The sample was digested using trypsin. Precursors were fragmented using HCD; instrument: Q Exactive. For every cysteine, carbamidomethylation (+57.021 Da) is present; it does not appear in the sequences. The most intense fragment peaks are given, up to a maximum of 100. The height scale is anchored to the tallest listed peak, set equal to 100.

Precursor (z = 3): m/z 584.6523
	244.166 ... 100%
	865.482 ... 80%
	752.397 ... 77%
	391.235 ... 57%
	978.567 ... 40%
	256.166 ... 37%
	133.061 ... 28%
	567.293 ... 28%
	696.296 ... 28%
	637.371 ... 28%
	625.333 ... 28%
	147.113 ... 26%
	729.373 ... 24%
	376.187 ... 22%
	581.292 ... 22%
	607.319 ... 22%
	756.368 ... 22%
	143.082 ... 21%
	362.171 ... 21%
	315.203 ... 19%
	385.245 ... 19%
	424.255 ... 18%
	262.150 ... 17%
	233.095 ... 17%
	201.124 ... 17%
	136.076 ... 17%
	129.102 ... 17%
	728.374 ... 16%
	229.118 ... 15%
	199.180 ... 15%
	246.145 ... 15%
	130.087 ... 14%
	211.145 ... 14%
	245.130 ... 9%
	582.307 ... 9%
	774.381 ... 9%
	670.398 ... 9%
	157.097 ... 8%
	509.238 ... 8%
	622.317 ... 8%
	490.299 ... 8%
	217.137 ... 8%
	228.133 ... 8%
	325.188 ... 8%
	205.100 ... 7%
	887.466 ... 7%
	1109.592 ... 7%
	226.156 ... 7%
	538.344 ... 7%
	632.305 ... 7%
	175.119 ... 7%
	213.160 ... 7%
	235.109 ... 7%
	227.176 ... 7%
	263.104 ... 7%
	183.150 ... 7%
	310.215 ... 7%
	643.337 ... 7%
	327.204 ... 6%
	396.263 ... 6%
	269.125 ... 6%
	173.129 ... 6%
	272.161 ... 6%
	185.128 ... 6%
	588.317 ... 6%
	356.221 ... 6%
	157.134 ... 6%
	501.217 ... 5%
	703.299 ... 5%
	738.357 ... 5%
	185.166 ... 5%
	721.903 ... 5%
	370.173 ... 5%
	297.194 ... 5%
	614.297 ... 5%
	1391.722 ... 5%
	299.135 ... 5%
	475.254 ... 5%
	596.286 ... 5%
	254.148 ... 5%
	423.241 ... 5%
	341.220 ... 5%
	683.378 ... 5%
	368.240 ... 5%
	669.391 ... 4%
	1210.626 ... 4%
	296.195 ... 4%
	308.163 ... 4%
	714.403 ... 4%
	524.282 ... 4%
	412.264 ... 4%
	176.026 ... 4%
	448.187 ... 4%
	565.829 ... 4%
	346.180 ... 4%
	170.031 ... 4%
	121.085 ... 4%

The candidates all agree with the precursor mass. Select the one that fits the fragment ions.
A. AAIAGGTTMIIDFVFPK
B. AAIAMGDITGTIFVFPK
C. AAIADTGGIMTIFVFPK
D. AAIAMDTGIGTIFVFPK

Candidate A, AAIAGGTTMIIDFVFPK. The number of matched b and y ions is 14 for A, 8 for B, 8 for C and 8 for D.

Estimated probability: 0.99
Peak annotations: 244.166 = y2, 865.482 = y7, 752.397 = y6, 391.235 = y3, 978.567 = y8, 256.166 = b3, 637.371 = y5, 625.333 = b8-H2O, 147.113 = y1, 376.187 = int. IDF, 756.368 = b9-H2O, 143.082 = b2, 362.171 = int. DFV, 233.095 = int. TM, 201.124 = int. ID-CO, 129.102 = y1-H2O, 229.118 = int. ID, 199.180 = int. II-CO, 130.087 = y1-NH3, 245.130 = int. MI, 774.381 = b9, 509.238 = int. DFVF, 490.299 = y4, 217.137 = int. MI-CO, 205.100 = int. TM-CO, 887.466 = b10, 226.156 = y2-H2O, 235.109 = int. DF-CO, 227.176 = int. II, 263.104 = int. DF, 643.337 = b8, 327.204 = b4, 185.128 = int. AI, 157.134 = int. AI-CO, 475.254 = int. IDFV, 524.282 = b7-H2O, 346.180 = int. TMI